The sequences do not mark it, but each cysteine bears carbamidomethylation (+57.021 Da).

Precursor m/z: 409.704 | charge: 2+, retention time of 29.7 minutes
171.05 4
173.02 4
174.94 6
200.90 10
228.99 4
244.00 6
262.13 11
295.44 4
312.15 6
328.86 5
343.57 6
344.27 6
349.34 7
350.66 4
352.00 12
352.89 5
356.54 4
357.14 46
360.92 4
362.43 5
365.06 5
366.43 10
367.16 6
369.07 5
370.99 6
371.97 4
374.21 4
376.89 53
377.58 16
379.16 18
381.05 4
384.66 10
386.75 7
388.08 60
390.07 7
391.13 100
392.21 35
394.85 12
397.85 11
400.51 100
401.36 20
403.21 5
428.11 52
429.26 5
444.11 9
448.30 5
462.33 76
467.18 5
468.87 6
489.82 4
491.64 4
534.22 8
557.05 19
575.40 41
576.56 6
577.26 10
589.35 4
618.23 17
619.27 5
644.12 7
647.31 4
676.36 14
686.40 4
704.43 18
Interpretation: (carb)-AELAESR
Match probability: 90%
Modified residues: carbamylation on the N-terminus; Formula: C32H55N11O14; Calculated mass: 817.3930 Da; Bonds covered: 6 of 6; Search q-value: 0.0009; Observed mass: 817.393 Da; Residues whose order the peaks leave open: none
Peaks accounted for: [(391.13, "y3+"), (400.51, "precursor-H2O++"), (462.33, "y4+"), (428.11, "b4+"), (357.14, "b3+"), (575.40, "y5+"), (392.21, "y3+ isotope"), (557.05, "b5+"), (704.43, "y6+"), (262.13, "y2+"), (444.11, "y4-H2O+"), (644.12, "b6+"), (576.56, "y5+ isotope"), (429.26, "b4+ isotope"), (686.40, "y6-H2O+")]

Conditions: Material from Mus musculus was analysed. Sample details: run type: fraction series; material: testis; extract: phosphopeptides, SCX-IMAC enrichment; fraction: 3. Proteolysis was carried out with trypsin. How were the spectra acquired? On LTQ Orbitrap, using CID. Low-resolution MS/MS; allow 0.5 m/z on fragment masses.